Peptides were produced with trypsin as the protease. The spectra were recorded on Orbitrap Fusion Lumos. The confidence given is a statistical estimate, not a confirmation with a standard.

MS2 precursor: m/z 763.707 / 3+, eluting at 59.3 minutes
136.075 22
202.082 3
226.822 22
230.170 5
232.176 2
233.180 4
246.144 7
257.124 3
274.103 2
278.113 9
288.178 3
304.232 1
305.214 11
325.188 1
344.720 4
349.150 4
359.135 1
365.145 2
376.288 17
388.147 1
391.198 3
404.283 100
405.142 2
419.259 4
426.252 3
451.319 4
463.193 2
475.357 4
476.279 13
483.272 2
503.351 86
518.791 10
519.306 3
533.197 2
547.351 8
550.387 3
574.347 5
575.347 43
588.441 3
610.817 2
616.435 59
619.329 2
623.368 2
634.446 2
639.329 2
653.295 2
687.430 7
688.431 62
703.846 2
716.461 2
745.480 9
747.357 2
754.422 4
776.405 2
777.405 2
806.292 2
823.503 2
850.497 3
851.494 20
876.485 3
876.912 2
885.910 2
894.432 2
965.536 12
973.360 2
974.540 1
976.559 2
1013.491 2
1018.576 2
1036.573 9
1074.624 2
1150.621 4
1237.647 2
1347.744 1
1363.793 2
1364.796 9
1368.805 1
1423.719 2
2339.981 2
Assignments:
- 246.14: y2
- 419.26: b1
- 476.28: b2
- 575.35: b3
- 688.43: b4
- 851.49: b5
- 965.54: b6
- 1036.57: b7
- 1150.62: b8
- 1237.65: b9
- 1423.72: b11
- 547.35: a3
- 823.50: a5
- 257.12: internal GQA
- 274.10: internal SGE
- 349.15: internal YNA
- 365.15: internal SNY
- 388.15: internal NSGE
- 391.20: internal LYN
- 463.19: internal YNAN
- 136.08: Y immonium
- 305.21: whole tag
Candidate: [TMTpro]-NGVLYNANSGESNYGQAIN (99%)
PTMs: a TMTpro tag on the N-terminus
Share of listed intensity explained: 35%
Backbone bonds with an ion: 11 of 18
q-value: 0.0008
Neutral mass: 2288.099 Da
Peptide ends: one end was not made by the enzyme
Residues the ladder does not order: G10-E11, S12-A17, I18-N19